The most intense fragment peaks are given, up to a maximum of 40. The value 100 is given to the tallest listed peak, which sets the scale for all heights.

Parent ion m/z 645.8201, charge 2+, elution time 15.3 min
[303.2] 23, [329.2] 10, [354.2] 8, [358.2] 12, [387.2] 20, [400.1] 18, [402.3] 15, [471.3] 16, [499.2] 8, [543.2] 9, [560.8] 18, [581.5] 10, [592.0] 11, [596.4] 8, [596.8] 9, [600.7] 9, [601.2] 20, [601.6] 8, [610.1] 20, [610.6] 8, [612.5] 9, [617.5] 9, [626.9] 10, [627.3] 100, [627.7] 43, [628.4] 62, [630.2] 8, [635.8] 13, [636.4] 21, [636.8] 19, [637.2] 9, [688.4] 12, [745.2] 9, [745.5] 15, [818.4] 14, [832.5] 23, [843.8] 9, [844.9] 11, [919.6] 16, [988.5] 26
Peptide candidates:
  VAGGSSSGSGAAVGAR, 99%
Modified residues: none | Molecular formula: C50H87N19O21 | Calculated monoisotopic mass: 1289.6324 Da | Intensity explained: 28% | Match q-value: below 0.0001 | Protein: Amidase domain-containing protein (AB1Y20_003857, A0AB34J881) | Organism: Prymnesium parvum | Observed mass: 1289.626 Da | Order not fixed by the main ion series: G3-S5, S9-A11, G14-R16
Ion assignments: 303.2 is y3, 354.2 is b5-H2O, 402.3 is y4, 560.8 is y14 2+, 596.4 is y15 2+, 636.8 is p-H2O 2+, 688.4 is y8, 745.5 is y9, 818.4 is b11, 832.5 is y10, 919.6 is y11, 988.5 is b13

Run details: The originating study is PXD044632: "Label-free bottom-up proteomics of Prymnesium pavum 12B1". The sample originates from Prymnesium parvum. Experimental condition: strain: 12B1; material: lyophilized cell pellet; extract: tryptic peptides (urea/SDS lysate). Protein cleavage by trypsin. MS/MS on Orbitrap Fusion, fragmentation by CID. Fragments were measured at unit resolution, so match them within 0.5 m/z.